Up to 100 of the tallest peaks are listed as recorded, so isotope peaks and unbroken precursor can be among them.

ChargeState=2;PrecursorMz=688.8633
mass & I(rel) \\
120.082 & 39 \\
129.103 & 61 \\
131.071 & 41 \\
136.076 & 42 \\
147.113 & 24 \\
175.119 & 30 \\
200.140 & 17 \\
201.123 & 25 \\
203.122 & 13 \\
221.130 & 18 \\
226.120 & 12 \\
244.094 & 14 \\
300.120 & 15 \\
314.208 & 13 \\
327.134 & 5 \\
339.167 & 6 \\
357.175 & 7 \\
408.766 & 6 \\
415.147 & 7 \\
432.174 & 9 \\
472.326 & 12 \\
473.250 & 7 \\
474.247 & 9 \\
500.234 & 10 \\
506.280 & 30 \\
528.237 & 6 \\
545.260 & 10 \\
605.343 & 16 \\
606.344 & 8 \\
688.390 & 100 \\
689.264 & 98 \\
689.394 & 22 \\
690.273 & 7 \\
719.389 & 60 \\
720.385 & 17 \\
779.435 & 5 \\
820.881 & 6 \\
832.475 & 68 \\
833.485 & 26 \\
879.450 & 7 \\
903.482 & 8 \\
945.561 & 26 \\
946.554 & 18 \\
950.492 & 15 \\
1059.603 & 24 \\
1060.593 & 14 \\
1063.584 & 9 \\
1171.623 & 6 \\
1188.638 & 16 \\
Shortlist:
* TSENLLNVSLMR	99%
Calculated mass: 1375.7129 Da
Share of listed intensity explained: 38%
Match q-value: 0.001
Protein: Phosphoinositide-binding protein, putative (PF3D7_0720700, Q8IBP4)
Residues: 206-217
Species: Plasmodium falciparum
Observed mass: 1375.712 Da
Residues the ladder does not order: T1-S2, S9-M11
Ions assigned:
y7: 832.475
y6: 719.389
y1: 175.119
y4: 506.280
y7 13C: 833.485
y8: 945.561
int(SL): 201.123
y9: 1059.603
y5: 605.343
y10: 1188.638
b3-H2O: 300.120
int(EN): 244.094
b5: 545.260
b4: 432.174
y5 13C: 606.344
b4-NH3: 415.147
int(ENL): 357.175
int(ENL-H2O): 339.167
b5-NH3: 528.237
y10-NH3: 1171.623

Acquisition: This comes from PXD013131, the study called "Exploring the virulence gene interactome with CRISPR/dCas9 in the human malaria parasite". The sample was sourced from Plasmodium falciparum 3D7. Experimental condition: strain: 3D7. Proteolysis: trypsin. For these measurements the instrument was Q Exactive HF-X and fragmentation was done by HCD.